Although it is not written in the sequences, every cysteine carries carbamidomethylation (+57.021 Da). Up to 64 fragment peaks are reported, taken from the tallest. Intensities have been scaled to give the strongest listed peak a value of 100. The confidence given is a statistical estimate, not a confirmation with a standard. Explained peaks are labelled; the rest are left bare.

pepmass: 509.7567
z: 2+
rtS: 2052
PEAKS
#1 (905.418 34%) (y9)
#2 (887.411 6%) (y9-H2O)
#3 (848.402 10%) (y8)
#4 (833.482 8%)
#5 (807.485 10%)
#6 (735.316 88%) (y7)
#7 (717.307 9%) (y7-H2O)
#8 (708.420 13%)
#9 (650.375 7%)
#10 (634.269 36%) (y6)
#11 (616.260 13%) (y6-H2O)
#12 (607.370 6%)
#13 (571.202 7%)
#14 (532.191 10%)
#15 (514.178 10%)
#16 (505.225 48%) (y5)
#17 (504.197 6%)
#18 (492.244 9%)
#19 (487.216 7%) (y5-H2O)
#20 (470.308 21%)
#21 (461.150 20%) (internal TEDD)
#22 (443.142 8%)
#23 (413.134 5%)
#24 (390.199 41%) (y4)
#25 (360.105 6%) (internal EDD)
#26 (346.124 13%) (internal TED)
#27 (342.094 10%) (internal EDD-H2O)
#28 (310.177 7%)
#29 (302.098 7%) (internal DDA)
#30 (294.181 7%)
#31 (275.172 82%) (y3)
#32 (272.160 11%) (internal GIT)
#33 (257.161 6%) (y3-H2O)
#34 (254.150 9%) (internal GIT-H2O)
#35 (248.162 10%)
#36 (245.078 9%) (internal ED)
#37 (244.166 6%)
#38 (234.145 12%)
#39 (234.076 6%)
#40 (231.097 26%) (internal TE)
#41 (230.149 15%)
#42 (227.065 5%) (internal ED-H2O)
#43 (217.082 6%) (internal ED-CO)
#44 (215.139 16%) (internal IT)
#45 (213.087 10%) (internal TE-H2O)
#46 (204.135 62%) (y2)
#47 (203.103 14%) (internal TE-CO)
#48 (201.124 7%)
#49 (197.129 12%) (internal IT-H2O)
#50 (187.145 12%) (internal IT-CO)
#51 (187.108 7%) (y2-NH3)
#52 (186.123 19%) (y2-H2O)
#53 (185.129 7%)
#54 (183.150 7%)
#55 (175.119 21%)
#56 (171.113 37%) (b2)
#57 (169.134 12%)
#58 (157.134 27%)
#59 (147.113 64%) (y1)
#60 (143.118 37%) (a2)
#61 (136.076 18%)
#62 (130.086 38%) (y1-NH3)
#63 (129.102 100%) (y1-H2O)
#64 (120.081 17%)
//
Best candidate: LGITEDDAGK
P(correct): 0.99
Modifications: none
Formula: C42H71N11O18
Mass error: +1.0 ppm
Intensity explained: 76%
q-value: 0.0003
Source protein: Transcriptional regulator MntR (TDE_0114, Q73RH4)
Measured neutral mass: 1017.499 Da
Residues the ladder does not order: none
Further peaks fit a co-eluting peptide: LPVTHPVVR, 2+, precursor 509.31. Ions: 175.12 is y1, 470.31 is y4, 607.37 is y5, 708.42 is y6, 807.49 is y7

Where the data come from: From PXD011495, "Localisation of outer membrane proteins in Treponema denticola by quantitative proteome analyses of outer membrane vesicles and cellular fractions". Origin (species): Treponema denticola ATCC 35405. Sample conditions: strain: ATCC 35405. Digested with trypsin. Fragmentation was carried out by HCD, with Q Exactive as the instrument.